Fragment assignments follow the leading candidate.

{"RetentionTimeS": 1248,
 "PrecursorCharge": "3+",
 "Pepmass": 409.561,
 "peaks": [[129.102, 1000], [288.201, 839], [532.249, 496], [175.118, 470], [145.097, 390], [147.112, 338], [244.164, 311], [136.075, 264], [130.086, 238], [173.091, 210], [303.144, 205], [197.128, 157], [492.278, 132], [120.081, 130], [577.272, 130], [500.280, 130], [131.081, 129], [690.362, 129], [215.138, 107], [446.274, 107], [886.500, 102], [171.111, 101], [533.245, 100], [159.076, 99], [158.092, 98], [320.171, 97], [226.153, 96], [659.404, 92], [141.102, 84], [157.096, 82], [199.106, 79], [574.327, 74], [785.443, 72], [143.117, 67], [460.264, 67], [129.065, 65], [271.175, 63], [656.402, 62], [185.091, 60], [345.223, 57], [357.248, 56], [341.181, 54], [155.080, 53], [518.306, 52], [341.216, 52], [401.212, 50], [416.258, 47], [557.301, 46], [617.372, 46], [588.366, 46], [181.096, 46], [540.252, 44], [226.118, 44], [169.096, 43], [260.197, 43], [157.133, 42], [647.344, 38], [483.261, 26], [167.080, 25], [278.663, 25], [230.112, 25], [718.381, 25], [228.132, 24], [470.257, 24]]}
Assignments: 129.102 [y(1)-H2O]; 130.086 [y(1)-NH3]; 145.097 [a(2)]; 147.112 [y(1)]; 155.080 [b(2)-H2O]; 173.091 [b(2)]; 226.118 [b(3)-H2O]; 260.197 [y(2)]; 341.181 [b(4)]; 357.248 [y(3)]; 492.278 [y(9)(2+)]; 656.402 [y(6)]; 785.443 [y(7)]; 886.500 [y(8)]
Best hit: TAAPTEGKNPLK
Confidence: 0.99
Not ruled out: -
PTMs: none; Theoretical neutral mass: 1225.6667 Da; Intensity explained: 33%; Taxon: Mus musculus; Residues the ladder does not order: T1-A2, G7-N9

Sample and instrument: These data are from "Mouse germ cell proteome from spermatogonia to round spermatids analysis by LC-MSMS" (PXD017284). The sample was obtained from Mus musculus. Conditions of this sample: material: male germ cells; fraction: fraction 2. Protease used: trypsin. The measurements used Q Exactive HF as the mass spectrometer and HCD for fragmentation.